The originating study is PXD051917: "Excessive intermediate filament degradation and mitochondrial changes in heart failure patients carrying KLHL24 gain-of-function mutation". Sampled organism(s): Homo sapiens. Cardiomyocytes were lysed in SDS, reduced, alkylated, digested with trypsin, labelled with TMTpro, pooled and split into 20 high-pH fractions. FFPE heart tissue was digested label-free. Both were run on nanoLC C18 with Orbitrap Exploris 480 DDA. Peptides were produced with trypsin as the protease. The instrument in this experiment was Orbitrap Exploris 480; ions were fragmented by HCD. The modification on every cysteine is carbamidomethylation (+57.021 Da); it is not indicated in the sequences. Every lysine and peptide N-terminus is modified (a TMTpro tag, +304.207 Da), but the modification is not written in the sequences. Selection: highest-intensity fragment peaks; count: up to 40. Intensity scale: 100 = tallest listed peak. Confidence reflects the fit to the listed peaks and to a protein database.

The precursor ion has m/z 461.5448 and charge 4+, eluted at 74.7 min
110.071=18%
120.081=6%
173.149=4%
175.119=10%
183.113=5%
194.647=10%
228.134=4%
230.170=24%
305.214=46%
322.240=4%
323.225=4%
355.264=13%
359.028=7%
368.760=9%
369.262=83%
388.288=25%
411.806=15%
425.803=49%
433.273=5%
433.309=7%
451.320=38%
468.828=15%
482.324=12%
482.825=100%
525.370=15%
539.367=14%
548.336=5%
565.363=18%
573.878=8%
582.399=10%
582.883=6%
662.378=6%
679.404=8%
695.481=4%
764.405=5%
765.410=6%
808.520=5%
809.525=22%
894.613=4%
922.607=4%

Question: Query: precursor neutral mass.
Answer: Computed: 1842.150 Da. Method: (m/z − 1.00728) × 4.

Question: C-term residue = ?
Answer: Lysine [K].

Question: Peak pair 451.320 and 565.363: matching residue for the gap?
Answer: They sit 114.043 apart, and that matches asparagine (N) (residue mass 114.043).

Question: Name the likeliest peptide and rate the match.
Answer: KINLSNNK
Match confidence: 99%

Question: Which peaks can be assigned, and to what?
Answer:
| m/z | ion |
|---|---|
| 228.13 | int. IN |
| 305.21 | intact tag |
| 369.26 | b_1(2+) |
| 425.80 | b_2(2+) |
| 433.31 | y_1-H2O |
| 451.32 | y_1 |
| 482.83 | b_3(2+) |
| 539.37 | b_4(2+) |
| 548.34 | y_2-NH3 |
| 565.36 | y_2 |
| 573.88 | b_5-H2O(2+) |
| 582.88 | b_5(2+) |
| 662.38 | y_3-NH3 |
| 679.40 | y_3 |

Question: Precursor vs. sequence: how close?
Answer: The theoretical value, m/z 461.5450, yields a relative error of -0.4 ppm.

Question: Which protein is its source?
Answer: Slit homolog 1 protein (SLIT1, O75093), residues 569 to 576 (not unique: other genes encoding it, 1).